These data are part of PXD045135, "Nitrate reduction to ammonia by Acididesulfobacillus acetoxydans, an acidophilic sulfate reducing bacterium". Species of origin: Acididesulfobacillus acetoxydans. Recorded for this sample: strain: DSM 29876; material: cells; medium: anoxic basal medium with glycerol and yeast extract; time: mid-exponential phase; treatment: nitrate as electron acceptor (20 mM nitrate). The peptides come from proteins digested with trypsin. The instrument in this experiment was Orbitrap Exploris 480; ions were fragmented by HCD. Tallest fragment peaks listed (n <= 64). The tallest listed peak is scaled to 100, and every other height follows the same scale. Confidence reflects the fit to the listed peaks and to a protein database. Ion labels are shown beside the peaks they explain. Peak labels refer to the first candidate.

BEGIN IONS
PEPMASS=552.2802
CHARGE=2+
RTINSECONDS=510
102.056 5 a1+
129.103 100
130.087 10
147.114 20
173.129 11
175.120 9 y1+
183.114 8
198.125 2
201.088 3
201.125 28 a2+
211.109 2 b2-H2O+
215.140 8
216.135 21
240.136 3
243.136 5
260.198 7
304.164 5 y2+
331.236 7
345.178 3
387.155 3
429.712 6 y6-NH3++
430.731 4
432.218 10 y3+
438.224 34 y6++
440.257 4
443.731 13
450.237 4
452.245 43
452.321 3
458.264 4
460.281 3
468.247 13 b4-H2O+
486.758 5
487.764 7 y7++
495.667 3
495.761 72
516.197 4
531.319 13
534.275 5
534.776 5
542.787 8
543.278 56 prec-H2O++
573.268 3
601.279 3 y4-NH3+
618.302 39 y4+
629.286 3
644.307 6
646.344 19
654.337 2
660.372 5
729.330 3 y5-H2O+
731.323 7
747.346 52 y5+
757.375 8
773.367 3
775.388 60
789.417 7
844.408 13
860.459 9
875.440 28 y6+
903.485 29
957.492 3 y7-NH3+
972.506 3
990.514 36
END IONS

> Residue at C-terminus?
Arginine [R].

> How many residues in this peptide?
Its length is 8 residues.

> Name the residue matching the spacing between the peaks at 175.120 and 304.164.
The two peaks differ by 129.044; this matches glutamate (E), residue mass 129.043.

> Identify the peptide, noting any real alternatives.
- EVKEWQER, 0.99

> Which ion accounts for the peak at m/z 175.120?
For m/z 175.120, the assignment is y1+: the last residue (R), charge 1+.

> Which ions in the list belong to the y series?
y1, y2, y3, y4, y5, y6 and y7.

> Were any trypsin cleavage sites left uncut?
The peptide has 1, after K3.

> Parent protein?
4Fe4S-binding SPASM domain protein (DEACI_2036, A0A8S0WGU8), residues 385 to 392.